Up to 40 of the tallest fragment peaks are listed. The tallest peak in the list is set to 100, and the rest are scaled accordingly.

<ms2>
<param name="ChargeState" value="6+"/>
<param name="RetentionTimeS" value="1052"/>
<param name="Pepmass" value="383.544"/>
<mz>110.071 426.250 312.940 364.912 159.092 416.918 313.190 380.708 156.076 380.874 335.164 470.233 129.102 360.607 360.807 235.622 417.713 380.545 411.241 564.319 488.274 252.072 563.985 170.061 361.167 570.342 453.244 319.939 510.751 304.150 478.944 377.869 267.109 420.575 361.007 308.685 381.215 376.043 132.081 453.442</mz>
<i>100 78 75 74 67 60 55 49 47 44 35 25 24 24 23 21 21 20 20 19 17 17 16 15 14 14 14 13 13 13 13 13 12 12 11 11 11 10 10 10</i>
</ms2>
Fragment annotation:
m/z 156.08: y(1) +H
m/z 470.23: y(4) +GKE
m/z 235.62: y(4)²⁺
m/z 304.15: y(5)²⁺ +H
m/z 361.17: y(6)²⁺ +N
m/z 417.71: y(7)²⁺ +L
m/z 510.75: y(8)²⁺ +W
m/z 570.34: b(10)²⁺
m/z 426.25: b(11)³⁺ +H
m/z 488.27: b(12)³⁺ +W
m/z 563.99: b(14)³⁺ +LN
m/z 267.11: y(2)-H2O
m/z 380.55: parent-H2O⁶⁺
m/z 380.71: parent-NH3⁶⁺
m/z 110.07: imm(H)
m/z 159.09: imm(W)
m/z 380.87: parent-NH3⁶⁺+i
m/z 564.32: b(14)³⁺+i
Best candidate: QRIIRTGRTGHWLNHGKEH
Probability correct: 90%
Modified residues: none; Matched intensity: 52%; Bonds covered: 7 of 18; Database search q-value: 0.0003; Taxon: Homo sapiens

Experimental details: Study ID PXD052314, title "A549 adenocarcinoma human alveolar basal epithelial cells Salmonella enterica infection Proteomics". Species listed for the study: Escherichia coli and Homo sapiens. Recorded for this sample: strain: A549; material: cells. Protease treatment was omitted before the peptides were measured. The measurements used Orbitrap Exploris 480 as the mass spectrometer and HCD for fragmentation.